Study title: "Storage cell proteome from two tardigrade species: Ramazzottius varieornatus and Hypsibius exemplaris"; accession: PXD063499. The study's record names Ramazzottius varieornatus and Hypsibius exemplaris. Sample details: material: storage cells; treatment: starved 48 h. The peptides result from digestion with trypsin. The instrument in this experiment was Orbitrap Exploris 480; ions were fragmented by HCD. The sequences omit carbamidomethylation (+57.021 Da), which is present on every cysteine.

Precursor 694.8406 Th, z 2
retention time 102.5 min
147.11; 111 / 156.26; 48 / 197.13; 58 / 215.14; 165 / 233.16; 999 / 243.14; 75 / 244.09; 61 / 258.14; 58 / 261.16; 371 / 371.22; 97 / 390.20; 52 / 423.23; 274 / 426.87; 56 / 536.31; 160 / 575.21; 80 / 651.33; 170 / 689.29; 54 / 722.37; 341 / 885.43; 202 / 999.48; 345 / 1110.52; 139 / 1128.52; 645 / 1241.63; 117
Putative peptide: FLENYADIFEK
Conf.: very high
PTMs: none
Chemical formula: C66H93N13O20
Calculated monoisotopic mass: 1387.6660 Da
Backbone bonds with an ion: 8 of 10
Protein: Sorting nexin (RvY_09665-1, A0A1D1VEM5)
Position in protein: 266-276
Residues the ladder does not order: F1-L2, F9-E10
Fragment assignments: y1 (147.11) | y3 (423.23) | y4 (536.31) | y5 (651.33) | y6 (722.37) | y7 (885.43) | y8 (999.48) | y9 (1128.52) | b2 (261.16) | b3 (390.20) | y2-H2O (258.14) | y9-H2O (1110.52) | a2 (233.16) | internal LE-CO (215.14) | internal LE (243.14) | internal EN (244.09)